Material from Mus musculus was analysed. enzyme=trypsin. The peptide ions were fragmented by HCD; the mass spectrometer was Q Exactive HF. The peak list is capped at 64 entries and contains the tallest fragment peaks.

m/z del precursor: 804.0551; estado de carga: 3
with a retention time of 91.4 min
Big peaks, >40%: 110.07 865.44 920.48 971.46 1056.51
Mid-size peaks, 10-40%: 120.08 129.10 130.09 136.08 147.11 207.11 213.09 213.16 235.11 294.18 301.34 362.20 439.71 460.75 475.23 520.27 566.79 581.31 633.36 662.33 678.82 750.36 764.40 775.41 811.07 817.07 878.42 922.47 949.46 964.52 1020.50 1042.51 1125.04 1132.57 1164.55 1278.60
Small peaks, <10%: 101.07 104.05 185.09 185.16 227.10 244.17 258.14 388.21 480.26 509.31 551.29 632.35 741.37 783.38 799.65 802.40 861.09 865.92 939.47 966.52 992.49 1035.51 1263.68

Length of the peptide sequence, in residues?
Number of residues: 22.

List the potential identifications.
1. TRTATMLCAASGNPDPEITWFK	99%

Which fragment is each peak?
y1 (147.11) | y2 (294.18) | y3 (480.26) | y4 (581.31) | y7 (920.48) | y7++ (460.75) | y8 (1035.51) | y9 (1132.57) | y9++ (566.79) | b6 (662.33) | b7 (775.41) | b7++ (388.21) | b8 (878.42) | b8++ (439.71) | b9 (949.46) | b9++ (475.23) | b10 (1020.50) | b12 (1164.55) | b13 (1278.60) | y1-H2O (129.10) | y1-NH3 (130.09) | b4-NH3++ (207.11) | a10 (992.49) | M immonium (104.05) | F immonium (120.08)

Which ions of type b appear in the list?
b6, b7, b8, b9, b10, b12 and b13.

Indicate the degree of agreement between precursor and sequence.
That is an error of -0.9 ppm, since the calculated m/z is 804.0558.